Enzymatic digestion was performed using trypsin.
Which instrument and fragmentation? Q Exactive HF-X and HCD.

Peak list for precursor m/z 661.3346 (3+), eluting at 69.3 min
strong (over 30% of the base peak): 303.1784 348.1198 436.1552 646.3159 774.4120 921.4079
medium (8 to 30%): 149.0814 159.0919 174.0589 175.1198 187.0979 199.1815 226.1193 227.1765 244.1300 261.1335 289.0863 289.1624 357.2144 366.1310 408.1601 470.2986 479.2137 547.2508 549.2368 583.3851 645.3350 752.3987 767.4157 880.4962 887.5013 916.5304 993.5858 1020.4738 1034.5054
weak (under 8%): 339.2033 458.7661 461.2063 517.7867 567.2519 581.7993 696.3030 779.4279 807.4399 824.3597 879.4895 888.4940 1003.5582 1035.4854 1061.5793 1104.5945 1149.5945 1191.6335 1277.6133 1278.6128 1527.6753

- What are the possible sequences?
  DSYLIIDKLPQEYDNR (99%)

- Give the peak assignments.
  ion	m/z
y1	175.1198
y2	289.1624
int LPQ	339.2033
b3-H2O	348.1198
int IDK	357.2144
b3	366.1310
y7^2+	461.2063
int IIDK	470.2986
b4	479.2137
y4-H2O	549.2368
y4	567.2519
y9^2+	581.7993
y5	696.3030
y12^2+	752.3987
y6	824.3597
y7	921.4079
y8	1034.5054
b9	1061.5793
y10	1277.6133
y10 isotope	1278.6128

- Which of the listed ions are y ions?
  y1, y2, y4, y5, y6, y7, y8, y9, y10 and y12.

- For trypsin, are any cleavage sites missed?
  1; cleavage was missed after K8.

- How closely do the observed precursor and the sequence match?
  The deviation from the calculated m/z of 661.3337 is +1.4 ppm.